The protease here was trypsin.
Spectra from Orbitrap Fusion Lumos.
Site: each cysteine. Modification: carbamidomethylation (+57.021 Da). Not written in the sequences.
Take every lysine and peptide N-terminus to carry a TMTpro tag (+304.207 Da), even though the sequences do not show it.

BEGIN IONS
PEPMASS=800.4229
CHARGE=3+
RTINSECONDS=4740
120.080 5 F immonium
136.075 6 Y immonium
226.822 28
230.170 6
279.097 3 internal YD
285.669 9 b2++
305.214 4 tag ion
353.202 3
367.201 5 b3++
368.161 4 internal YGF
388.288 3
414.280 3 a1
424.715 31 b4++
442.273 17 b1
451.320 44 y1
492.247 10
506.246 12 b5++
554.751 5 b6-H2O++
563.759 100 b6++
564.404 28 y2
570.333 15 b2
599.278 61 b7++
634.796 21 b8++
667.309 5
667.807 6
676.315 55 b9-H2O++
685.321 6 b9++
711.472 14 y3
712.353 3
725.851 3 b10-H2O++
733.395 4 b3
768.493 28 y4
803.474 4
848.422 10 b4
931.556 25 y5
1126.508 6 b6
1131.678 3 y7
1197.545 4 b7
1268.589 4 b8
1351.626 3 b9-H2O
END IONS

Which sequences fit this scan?
HQYDYDAATVYGFLK
Assignment confidence: 0.99

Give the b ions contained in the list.
b1, b2, b3, b4, b5, b6, b7, b8 and b9.

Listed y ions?
y1, y2, y3, y4, y5 and y7.

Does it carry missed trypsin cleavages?
The peptide contains none.

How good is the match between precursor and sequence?
Expected m/z 800.4224; deviation +0.6 ppm.